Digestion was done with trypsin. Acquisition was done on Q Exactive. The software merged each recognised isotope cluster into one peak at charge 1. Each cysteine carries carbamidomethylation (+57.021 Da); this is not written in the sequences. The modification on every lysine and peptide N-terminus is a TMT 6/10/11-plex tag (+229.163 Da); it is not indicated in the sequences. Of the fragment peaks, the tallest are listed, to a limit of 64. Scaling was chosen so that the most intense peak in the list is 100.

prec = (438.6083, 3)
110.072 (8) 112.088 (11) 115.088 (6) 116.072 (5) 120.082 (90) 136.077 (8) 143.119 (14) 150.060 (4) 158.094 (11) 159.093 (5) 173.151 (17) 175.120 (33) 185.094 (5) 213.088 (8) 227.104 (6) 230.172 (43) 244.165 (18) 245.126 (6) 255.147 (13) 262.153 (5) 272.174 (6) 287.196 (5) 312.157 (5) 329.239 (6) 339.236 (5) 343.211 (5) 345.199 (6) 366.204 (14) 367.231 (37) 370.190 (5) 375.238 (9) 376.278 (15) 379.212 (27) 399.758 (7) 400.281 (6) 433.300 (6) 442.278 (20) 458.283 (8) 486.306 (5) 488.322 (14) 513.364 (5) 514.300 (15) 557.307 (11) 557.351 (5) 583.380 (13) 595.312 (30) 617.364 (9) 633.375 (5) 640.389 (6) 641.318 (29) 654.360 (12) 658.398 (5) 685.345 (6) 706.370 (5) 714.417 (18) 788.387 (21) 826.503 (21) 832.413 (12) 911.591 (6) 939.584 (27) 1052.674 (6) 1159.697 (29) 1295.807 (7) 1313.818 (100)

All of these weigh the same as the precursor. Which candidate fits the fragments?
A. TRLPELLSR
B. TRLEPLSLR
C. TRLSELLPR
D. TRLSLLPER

A = TRLPELLSR. For the b and y ions, the match counts are 10 for A, 7 for B, 4 for C and 4 for D.

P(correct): 99%
What each peak is:
y(1) 175.120
y(2) 262.153
y(3) 375.238
y(4) 488.322
y(5) 617.364
y(6) 714.417
b(2)++ 244.165
b(5) 826.503
b(6) 939.584
b(7) 1052.674
y(1)-NH3 158.094
y(2)-NH3 245.126
b(3)-NH3 583.380
a(6) 911.591
precursor 1313.818
immonium R-NH3 112.088
tag ion 230.172